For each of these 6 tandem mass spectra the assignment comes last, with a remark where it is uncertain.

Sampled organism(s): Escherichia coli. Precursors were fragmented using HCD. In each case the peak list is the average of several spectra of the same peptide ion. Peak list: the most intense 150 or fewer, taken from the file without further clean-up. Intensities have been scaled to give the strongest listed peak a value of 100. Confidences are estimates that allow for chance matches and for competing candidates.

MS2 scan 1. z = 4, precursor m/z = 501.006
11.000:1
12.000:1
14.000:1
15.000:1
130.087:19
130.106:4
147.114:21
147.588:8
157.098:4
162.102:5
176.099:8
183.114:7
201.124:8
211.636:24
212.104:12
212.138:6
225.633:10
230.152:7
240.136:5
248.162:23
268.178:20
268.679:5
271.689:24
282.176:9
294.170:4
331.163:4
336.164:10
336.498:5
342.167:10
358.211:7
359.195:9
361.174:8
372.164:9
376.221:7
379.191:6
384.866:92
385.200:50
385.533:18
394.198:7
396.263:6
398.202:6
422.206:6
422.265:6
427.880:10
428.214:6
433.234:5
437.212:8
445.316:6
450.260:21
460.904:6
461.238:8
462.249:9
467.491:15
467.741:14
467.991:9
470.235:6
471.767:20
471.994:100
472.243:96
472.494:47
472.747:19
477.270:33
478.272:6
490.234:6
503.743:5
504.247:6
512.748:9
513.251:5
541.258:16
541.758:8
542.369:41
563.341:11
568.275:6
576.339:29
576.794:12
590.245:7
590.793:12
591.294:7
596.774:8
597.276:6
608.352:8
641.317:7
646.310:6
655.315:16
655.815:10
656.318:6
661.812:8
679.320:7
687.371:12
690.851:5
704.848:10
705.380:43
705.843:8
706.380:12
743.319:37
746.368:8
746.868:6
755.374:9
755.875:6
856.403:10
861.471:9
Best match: HRGVIC[Carbamidomethyl]EKC[Carbamidomethyl]GVEVTQTK, 0.99
Marked peaks: y1 at 147.114, y2 at 248.162, y3 at 376.221, y4 at 477.270, y5 at 576.339, y6 at 705.380, y8 at 861.471, b2 at 294.170, b2(2+) at 147.588, b3(2+) at 176.099, b4 at 450.260, b4(2+) at 225.633, b5 at 563.341, b5(2+) at 282.176, y1-NH3 at 130.087, y2-H2O at 230.152, y3-H2O at 358.211, y3-NH3 at 359.195, y6-H2O at 687.371, b4-NH3 at 433.234, a4 at 422.265, int TQT at 331.163, y4 M+1 at 478.272, y6 M+1 at 706.380

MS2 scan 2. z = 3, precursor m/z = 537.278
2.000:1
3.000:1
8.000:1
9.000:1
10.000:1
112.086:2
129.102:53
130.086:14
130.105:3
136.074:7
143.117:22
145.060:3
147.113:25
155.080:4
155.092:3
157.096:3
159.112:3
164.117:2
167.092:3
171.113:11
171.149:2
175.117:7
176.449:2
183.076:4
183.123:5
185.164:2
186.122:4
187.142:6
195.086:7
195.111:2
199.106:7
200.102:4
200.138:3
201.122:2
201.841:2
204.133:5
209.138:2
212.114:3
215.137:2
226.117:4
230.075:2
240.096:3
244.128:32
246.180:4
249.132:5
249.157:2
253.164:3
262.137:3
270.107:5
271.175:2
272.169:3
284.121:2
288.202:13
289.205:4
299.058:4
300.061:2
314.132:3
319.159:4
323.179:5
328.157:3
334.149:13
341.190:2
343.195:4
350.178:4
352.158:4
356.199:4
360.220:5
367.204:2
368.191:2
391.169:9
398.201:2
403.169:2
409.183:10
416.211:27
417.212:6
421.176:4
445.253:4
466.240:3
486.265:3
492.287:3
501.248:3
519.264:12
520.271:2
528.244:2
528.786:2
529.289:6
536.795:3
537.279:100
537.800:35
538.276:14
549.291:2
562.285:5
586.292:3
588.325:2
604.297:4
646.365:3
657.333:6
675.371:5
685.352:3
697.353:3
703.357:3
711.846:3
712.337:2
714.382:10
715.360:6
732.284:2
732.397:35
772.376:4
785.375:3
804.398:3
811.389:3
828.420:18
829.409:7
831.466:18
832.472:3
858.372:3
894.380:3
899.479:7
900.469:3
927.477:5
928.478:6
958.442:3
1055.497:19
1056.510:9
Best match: VAQGAKPGEGGQ[Deamidated]LPGDK, 0.98
Marked peaks: y1 at 147.113, y2 at 262.137, y3 at 319.159, y4 at 416.211, y5 at 529.289, y7 at 715.360, y8 at 772.376, y10 at 958.442, y11 at 1055.497, y11(2+) at 528.244, b2 at 171.113, b4 at 356.199, y1-H2O at 129.102, y1-NH3 at 130.086, y2-H2O at 244.128, y4-H2O at 398.201, y7-H2O at 697.353, y15-NH3(2+) at 711.846, a2 at 143.117, a3 at 271.175, parent(3+) at 537.279, int PGD at 270.107, int PGE at 284.121, int AQGA at 328.157, y1-H2O M+1 at 130.105, y4 M+1 at 417.212, y15-NH3(2+) M+1 at 712.337, y11 M+1 at 1056.510

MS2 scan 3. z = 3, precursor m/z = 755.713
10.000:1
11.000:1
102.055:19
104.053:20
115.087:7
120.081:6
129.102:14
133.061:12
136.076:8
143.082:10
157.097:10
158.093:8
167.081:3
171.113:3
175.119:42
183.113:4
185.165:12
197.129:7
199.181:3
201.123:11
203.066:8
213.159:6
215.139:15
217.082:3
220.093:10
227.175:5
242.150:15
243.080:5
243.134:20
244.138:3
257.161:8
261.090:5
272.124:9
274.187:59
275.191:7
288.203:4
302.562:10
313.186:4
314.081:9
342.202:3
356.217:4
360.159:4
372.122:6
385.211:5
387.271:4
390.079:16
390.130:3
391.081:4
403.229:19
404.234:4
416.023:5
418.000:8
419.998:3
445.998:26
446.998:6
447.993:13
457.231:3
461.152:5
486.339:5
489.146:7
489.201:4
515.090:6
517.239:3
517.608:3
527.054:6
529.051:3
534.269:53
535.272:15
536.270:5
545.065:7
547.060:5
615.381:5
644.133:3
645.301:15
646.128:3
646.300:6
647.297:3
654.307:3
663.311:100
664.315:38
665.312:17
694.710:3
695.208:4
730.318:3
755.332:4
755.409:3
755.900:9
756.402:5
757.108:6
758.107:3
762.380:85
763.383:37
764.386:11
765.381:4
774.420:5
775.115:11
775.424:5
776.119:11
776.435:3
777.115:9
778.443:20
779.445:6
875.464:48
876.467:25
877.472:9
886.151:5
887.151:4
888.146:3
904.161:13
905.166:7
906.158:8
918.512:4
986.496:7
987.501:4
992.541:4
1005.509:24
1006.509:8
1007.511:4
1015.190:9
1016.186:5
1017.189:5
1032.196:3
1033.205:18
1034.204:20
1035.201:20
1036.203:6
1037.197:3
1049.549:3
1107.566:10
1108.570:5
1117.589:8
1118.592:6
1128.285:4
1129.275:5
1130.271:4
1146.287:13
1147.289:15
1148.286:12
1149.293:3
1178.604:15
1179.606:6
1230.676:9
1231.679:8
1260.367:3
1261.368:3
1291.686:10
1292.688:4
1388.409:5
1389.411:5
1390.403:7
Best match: LDLDT[Carbamyl]ASSQLADDVYEVVLR, 0.90
Marked peaks: y1 at 175.119, y2 at 288.203, y3 at 387.271, y4 at 486.339, y5 at 615.381, y6 at 778.443, y8 at 992.541, y9 at 1107.566, y10 at 1178.604, y11 at 1291.686, b3 at 342.202, b4 at 457.231, y1-NH3 at 158.093, b6-H2O at 654.307, a2 at 201.123, imm(E) at 102.055, imm(Y) at 136.076, y6 M+1 at 779.445, y9 M+1 at 1108.570, y10 M+1 at 1179.606, y11 M+1 at 1292.688

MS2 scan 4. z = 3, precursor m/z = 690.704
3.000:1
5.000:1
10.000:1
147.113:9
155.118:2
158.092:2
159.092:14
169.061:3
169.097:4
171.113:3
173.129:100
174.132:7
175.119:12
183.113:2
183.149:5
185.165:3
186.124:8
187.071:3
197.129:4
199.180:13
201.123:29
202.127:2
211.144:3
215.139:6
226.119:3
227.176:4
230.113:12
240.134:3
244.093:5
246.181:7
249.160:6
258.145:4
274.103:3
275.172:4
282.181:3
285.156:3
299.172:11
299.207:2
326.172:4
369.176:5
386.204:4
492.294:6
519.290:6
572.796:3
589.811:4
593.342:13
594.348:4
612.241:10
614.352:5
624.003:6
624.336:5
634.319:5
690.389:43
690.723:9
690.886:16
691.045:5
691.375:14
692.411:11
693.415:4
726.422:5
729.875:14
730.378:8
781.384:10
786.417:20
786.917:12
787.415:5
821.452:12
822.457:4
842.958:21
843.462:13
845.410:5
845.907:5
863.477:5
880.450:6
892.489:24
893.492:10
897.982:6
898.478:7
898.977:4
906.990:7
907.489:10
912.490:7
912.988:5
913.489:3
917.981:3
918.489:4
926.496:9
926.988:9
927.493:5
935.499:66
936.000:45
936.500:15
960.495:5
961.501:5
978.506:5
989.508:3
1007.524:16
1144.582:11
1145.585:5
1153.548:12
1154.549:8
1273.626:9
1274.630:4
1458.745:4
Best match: TVGQLLK[Carboxymethyl]EHNAEVTGFIR, 0.99
Marked peaks: y1 at 175.119, y4 at 492.294, y5 at 593.342, y6 at 692.411, y7 at 821.452, y8 at 892.489, y12 at 1458.745, y12(2+) at 729.875, y13(2+) at 786.417, y14(2+) at 842.958, y15(2+) at 906.990, y16(2+) at 935.499, y16(3+) at 624.003, b2 at 201.123, b3 at 258.145, b4 at 386.204, b10(2+) at 589.811, y1-NH3 at 158.092, y9-NH3 at 989.508, y15-H2O(2+) at 897.982, y15-NH3(2+) at 898.478, y16-H2O(2+) at 926.496, b2-H2O at 183.113, b3-H2O at 240.134, b4-NH3 at 369.176, a2 at 173.129, int LL-CO at 199.180, int LL at 227.176, int VGQ at 285.156, int GQL at 299.172, a2 M+1 at 174.132, b2 M+1 at 202.127, y5 M+1 at 594.348, y16(3+) M+1 at 624.336, y6 M+1 at 693.415, y12(2+) M+1 at 730.378, y13(2+) M+1 at 786.917, y13(2+) M+2 at 787.415, y7 M+1 at 822.457, y14(2+) M+1 at 843.462, y8 M+1 at 893.492, y15-NH3(2+) M+1 at 898.977, y15(2+) M+1 at 907.489, y16-H2O(2+) M+1 at 926.988, y16-H2O(2+) M+2 at 927.493, y16(2+) M+1 at 936.000, y16(2+) M+2 at 936.500

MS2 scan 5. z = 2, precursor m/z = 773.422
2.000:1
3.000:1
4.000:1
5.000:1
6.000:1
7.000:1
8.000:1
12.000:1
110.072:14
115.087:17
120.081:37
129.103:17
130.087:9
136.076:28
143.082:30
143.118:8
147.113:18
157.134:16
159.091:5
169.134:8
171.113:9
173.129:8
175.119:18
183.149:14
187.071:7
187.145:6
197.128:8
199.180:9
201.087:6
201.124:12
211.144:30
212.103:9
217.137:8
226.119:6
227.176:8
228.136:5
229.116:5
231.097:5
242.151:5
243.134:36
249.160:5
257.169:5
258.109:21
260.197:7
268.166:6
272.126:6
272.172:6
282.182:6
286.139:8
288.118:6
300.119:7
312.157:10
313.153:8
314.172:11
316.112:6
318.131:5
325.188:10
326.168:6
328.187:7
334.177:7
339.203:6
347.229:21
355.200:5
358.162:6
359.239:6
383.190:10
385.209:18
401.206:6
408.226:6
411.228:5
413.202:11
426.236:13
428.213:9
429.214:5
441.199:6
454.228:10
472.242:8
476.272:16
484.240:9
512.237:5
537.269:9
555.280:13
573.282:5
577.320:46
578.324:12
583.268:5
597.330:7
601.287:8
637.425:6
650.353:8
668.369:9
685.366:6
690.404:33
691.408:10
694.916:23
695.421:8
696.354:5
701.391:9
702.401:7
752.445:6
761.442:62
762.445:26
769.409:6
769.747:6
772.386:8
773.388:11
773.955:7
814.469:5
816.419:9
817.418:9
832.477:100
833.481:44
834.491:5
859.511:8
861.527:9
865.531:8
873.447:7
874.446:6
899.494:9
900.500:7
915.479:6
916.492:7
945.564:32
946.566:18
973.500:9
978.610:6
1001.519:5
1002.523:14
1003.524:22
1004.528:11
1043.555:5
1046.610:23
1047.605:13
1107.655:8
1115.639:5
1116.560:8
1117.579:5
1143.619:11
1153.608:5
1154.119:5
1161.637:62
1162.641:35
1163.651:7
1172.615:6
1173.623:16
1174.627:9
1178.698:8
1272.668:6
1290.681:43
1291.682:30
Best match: AALES[Formyl]TLAAITESLK, 0.75; AALEST[Formyl]LAAITESLK, 0.20
The peaks do not settle the modification site.
Marked peaks (best match): y1 at 147.113, y2 at 260.197, y3 at 347.229, y4 at 476.272, y5 at 577.320, y6 at 690.404, y7 at 761.442, y8 at 832.477, y9 at 945.564, y10 at 1046.610, y11 at 1161.637, y12 at 1290.681, b2 at 143.082, b4 at 385.209, b6 at 601.287, y1-H2O at 129.103, y1-NH3 at 130.087, y8-H2O at 814.469, y8-NH3(2+) at 408.226, y11-H2O at 1143.619, y12-H2O at 1272.668, b6-H2O at 583.268, b7-H2O at 696.354, a2 at 115.087, a6 at 573.282, int SL-CO at 173.129, int SL at 201.124, int TE at 231.097, int LE at 243.134, int TES-H2O at 300.119, int ALE at 314.172, int TES at 318.131, int LES[Formyl] at 358.162, int S[Formyl]TLA at 401.206, y5 M+1 at 578.324, y6 M+1 at 691.408, y7 M+1 at 762.445, y8 M+1 at 833.481, y8 M+2 at 834.491, y9 M+1 at 946.566, y10 M+1 at 1047.605, y11 M+1 at 1162.641, y11 M+2 at 1163.651, y12 M+1 at 1291.682

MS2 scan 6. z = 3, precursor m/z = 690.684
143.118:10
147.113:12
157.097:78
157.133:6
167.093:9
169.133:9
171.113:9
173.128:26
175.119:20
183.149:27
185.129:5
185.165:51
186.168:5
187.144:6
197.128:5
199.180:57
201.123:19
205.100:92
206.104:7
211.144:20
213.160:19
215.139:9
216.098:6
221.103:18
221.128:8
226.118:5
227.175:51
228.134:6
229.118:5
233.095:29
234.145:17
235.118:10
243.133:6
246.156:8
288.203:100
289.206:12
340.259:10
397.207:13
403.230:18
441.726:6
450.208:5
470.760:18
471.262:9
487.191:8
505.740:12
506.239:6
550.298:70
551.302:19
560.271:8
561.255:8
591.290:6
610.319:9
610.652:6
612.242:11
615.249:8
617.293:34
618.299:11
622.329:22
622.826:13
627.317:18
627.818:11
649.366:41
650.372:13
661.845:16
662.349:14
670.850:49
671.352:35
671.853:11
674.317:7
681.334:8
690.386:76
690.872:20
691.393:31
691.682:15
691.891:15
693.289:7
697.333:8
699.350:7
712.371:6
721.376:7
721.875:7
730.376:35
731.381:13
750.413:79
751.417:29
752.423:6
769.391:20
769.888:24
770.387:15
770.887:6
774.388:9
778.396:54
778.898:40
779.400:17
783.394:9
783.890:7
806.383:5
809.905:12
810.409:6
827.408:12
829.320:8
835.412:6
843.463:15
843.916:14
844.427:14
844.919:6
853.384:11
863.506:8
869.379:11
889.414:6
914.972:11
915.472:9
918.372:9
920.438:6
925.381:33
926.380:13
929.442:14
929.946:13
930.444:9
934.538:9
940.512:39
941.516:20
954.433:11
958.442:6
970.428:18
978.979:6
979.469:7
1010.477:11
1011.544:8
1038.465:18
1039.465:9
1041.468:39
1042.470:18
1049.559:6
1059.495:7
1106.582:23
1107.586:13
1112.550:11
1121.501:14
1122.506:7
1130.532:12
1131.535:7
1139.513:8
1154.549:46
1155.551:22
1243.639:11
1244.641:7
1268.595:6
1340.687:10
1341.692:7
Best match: LVEYH[Carbamidomethyl]QMTAPLIGYYSK, 0.95
Marked peaks: y1 at 147.113, y2 at 234.145, y3 at 397.207, y4 at 560.271, y5 at 617.293, y6 at 730.376, y7 at 843.463, y8 at 940.512, y8(2+) at 470.760, y9 at 1011.544, y11 at 1243.639, y11(2+) at 622.329, y13(2+) at 783.394, y15(2+) at 929.442, y16(2+) at 978.979, b2 at 213.160, b5 at 699.350, b6 at 827.408, b7 at 958.442, b8 at 1059.495, b9 at 1130.532, y6-H2O at 712.371, y13-H2O(2+) at 774.388, y15-H2O(2+) at 920.438, b5-H2O at 681.334, b8-H2O at 1041.468, a2 at 185.165, a5 at 671.352, a7 at 930.444, int EYH[Carbamidomethyl] at 487.191, int EYH[Carbamidomethyl]Q at 615.249, a2 M+1 at 186.168, y8(2+) M+1 at 471.262, y5 M+1 at 618.299, y11(2+) M+1 at 622.826, y6 M+1 at 731.381, y13(2+) M+1 at 783.890, y15(2+) M+1 at 929.946, y8 M+1 at 941.516, y16(2+) M+1 at 979.469, b8-H2O M+1 at 1042.470, b9 M+1 at 1131.535, y11 M+1 at 1244.641